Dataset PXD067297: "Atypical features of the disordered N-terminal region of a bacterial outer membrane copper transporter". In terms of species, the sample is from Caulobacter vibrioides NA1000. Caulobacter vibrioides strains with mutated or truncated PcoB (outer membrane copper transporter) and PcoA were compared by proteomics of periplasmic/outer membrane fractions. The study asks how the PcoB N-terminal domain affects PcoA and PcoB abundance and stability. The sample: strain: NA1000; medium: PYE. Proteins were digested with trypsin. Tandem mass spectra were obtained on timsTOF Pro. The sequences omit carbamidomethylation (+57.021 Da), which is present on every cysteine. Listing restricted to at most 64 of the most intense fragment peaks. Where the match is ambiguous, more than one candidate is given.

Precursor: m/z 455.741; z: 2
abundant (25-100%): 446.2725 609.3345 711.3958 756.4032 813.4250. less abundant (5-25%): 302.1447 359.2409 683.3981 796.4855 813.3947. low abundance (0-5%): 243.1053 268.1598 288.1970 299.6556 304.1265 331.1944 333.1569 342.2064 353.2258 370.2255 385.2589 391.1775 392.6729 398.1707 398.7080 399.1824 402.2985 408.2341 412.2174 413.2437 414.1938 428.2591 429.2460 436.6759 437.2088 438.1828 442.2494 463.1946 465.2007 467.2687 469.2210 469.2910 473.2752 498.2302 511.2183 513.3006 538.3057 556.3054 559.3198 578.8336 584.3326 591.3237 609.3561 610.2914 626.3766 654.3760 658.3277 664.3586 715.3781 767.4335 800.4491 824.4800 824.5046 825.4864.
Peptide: PGFYSAIR
Assignment confidence: almost certain, 99%
Elemental formula: C43H63N11O11; Monoisotopic mass: 909.4709 Da; Bond coverage: 5 of 7; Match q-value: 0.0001; Protein: Adenosylhomocysteinase (ahcY, Q9ABH0); Position in protein: 173-180; Taxon: Caulobacter vibrioides
Explained peaks: 359.2409 y3; 446.2725 y4; 609.3345 y5; 756.4032 y6; 813.4250 y7; 428.2591 y4-H2O; 429.2460 y4-NH3; 591.3237 y5-H2O; 398.1707 internal FYS